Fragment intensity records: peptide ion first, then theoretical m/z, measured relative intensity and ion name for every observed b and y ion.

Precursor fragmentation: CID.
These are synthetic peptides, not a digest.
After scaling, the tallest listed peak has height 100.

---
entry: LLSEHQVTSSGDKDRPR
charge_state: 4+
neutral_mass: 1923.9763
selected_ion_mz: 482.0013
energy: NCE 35
mz_values: [175.119, 214.640, 224.470, 227.175, 262.812, 272.154, 272.172, 290.658, 310.830, 314.207, 336.201, 339.841, 354.687, 373.523, 393.714, 404.222, 406.546, 422.225, 428.273, 449.232, 454.745, 461.569, 465.741, 494.918, 498.261, 499.911, 509.257, 537.933, 541.777, 543.300, 551.945, 559.781, 566.943, 580.309, 584.295, 604.638, 609.315, 627.802, 671.395, 673.345, 708.367, 741.874, 806.395, 807.436, 849.911, 906.453, 908.484, 995.516]
intensity_values: [1, 1, 1, 5, 1, 1, 1, 1, 1, 1, 2, 1, 1, 1, 1, 1, 1, 1, 1, 2, 1, 1, 1, 2, 1, 1, 4, 1, 1, 1, 1, 7, 100, 1, 1, 10, 2, 1, 1, 1, 1, 1, 1, 1, 1, 1, 1, 1]
label: ["y1", "y3++", "y5+++", "b2", "y6+++", "y4++", "y2", "b5++", "y8+++", "b3", "y5++", "y9+++", "b6++", "y10+++", "y6++", "b7++", "y11+++", "y7++", "y3", "y12+++", "b8++", "b13+++", "y8++", "y13+++", "b9++", "b14+++", "y9++", "y14+++", "b10++", "y4", "b15+++", "y10++", "y15+++", "b5", "b16+++", "y16+++", "y11++", "b12++", "y5", "y12++", "b6", "y13++", "y14++", "b7", "y15++", "y16++", "b8", "b9"]

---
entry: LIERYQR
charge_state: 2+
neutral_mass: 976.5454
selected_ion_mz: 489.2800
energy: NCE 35
mz_values: [175.119, 227.175, 303.178, 311.675, 338.195, 356.218, 376.196, 402.224, 432.738, 466.241, 512.319, 622.342, 675.382, 751.385, 803.441]
intensity_values: [30, 17, 15, 100, 1, 3, 8, 2, 16, 39, 15, 2, 12, 7, 61]
label: ["y1", "b2", "y2", "y4++", "b5++", "b3", "y5++", "b6++", "y6++", "y3", "b4", "y4", "b5", "y5", "b6"]

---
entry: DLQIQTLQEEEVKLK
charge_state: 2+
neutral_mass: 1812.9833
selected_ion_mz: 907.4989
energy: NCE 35
mz_values: [260.197, 357.177, 388.292, 470.261, 487.360, 501.777, 558.319, 598.320, 608.843, 616.403, 672.872, 699.367, 729.414, 745.445, 777.904, 793.443, 812.451, 849.985, 874.488, 940.510, 1002.547, 1069.552, 1115.631, 1198.595, 1216.678, 1327.638, 1344.737, 1426.706, 1457.821, 1554.801, 1585.880, 1667.885, 1698.964]
intensity_values: [3, 33, 15, 20, 18, 1, 1, 7, 3, 14, 8, 10, 28, 21, 7, 35, 14, 53, 34, 7, 53, 9, 55, 16, 100, 44, 80, 14, 31, 1, 2, 11, 1]
label: ["y2", "b3", "y3", "b4", "y4", "y8++", "y9++", "b5", "y10++", "y5", "y11++", "b6", "y12++", "y6", "b13++", "y13++", "b7", "y14++", "y7", "b8", "y8", "b9", "y9", "b10", "y10", "b11", "y11", "b12", "y12", "b13", "y13", "b14", "y14"]

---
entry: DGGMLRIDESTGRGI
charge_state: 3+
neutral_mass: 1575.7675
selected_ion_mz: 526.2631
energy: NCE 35
mz_values: [173.056, 173.116, 189.123, 230.077, 252.150, 295.666, 315.655, 345.224, 360.188, 361.118, 372.197, 402.246, 417.701, 429.711, 474.202, 474.243, 494.232, 503.294, 537.748, 552.294, 588.272, 590.326, 608.836, 616.782, 630.303, 674.356, 694.833, 702.867, 719.368, 723.344, 731.378, 743.387, 834.395, 858.414, 947.479, 987.456, 1074.488]
intensity_values: [4, 4, 2, 23, 4, 10, 3, 3, 3, 20, 3, 56, 7, 13, 19, 19, 56, 44, 4, 35, 20, 37, 100, 4, 10, 28, 10, 44, 11, 26, 1, 6, 6, 5, 2, 5, 1]
label: ["b2", "y3++", "y2", "b3", "y5++", "y6++", "b6++", "y3", "y7++", "b4", "b7++", "y4", "y8++", "b8++", "b5", "y9++", "b9++", "y5", "b10++", "y10++", "b11++", "y6", "y11++", "b12++", "b6", "y12++", "b13++", "y13++", "y7", "b14++", "y14++", "b7", "y8", "b8", "y9", "b9", "b10"]

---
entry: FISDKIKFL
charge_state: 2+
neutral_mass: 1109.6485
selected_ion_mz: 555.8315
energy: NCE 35
mz_values: [261.160, 279.170, 296.160, 324.726, 348.192, 352.703, 382.239, 407.265, 416.750, 425.755, 463.219, 482.297, 490.284, 520.349, 591.314, 648.444, 704.398, 763.471, 832.493, 850.503, 963.587, 979.561]
intensity_values: [24, 23, 1, 1, 3, 1, 1, 10, 5, 29, 12, 10, 49, 7, 7, 12, 19, 7, 37, 100, 2, 3]
label: ["b2", "y2", "b5++", "y5++", "b3", "b6++", "y6++", "y3", "b7++", "y7++", "b4", "y8++", "b8++", "y4", "b5", "y5", "b6", "y6", "b7", "y7", "y8", "b8"]

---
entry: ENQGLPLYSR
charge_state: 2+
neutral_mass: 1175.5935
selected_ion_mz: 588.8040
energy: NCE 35
mz_values: [175.119, 244.093, 262.151, 318.179, 372.151, 403.232, 425.214, 429.173, 467.261, 524.283, 538.298, 542.257, 635.351, 639.310, 748.435, 752.394, 805.457, 915.457, 933.515, 1002.489, 1047.558]
intensity_values: [1, 2, 5, 1, 2, 1, 9, 2, 5, 30, 3, 11, 100, 1, 4, 1, 13, 2, 4, 1, 1]
label: ["y1", "b2", "y2", "y5++", "b3", "y7++", "y3", "b4", "y8++", "y9++", "y4", "b5", "y5", "b6", "y6", "b7", "y7", "b8", "y8", "b9", "y9"]

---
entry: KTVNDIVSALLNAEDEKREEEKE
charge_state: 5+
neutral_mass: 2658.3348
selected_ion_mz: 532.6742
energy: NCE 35
mz_values: [203.103, 222.134, 230.150, 276.155, 279.648, 316.498, 329.218, 332.145, 336.190, 359.512, 385.724, 397.854, 405.198, 410.196, 429.240, 443.261, 464.759, 502.562, 521.301, 540.257, 558.288, 577.951, 596.278, 601.630, 614.327, 630.641, 634.864, 660.799, 663.283, 666.360, 670.383, 671.372, 696.318, 701.359, 709.374, 734.904, 752.389, 753.339, 770.441, 777.715, 792.417, 795.403, 809.881, 819.384, 857.473, 866.423, 901.942, 928.510, 945.458, 1041.594]
intensity_values: [1, 1, 1, 1, 4, 1, 2, 1, 42, 1, 40, 2, 1, 1, 9, 2, 9, 14, 10, 22, 84, 100, 2, 48, 1, 5, 2, 9, 2, 4, 2, 89, 8, 6, 1, 1, 1, 6, 19, 1, 1, 1, 3, 1, 2, 2, 2, 3, 1, 1]
label: ["y3++", "b4++", "b2", "y2", "b5++", "y7+++", "b3", "y5++", "b6++", "y8+++", "b7++", "y9+++", "y3", "y6++", "b8++", "b4", "b9++", "y12+++", "b10++", "y13+++", "b5", "y14+++", "y9++", "y15+++", "b17+++", "y16+++", "b12++", "y10++", "y5", "b18+++", "b13++", "b6", "y11++", "y18+++", "b19+++", "b14++", "b20+++", "y12++", "b7", "y20+++", "b15++", "b21+++", "y13++", "y6", "b8", "y14++", "y15++", "b9", "y16++", "b10"]

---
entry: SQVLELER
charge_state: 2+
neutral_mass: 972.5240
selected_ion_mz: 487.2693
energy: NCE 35
mz_values: [175.119, 216.098, 273.648, 304.162, 315.166, 330.190, 379.724, 417.246, 428.250, 443.753, 546.288, 557.293, 659.372, 670.377, 758.441, 799.420, 886.499]
intensity_values: [3, 54, 1, 8, 35, 1, 1, 13, 14, 2, 28, 8, 77, 5, 100, 5, 1]
label: ["y1", "b2", "y4++", "y2", "b3", "y5++", "y6++", "y3", "b4", "y7++", "y4", "b5", "y5", "b6", "y6", "b7", "y7"]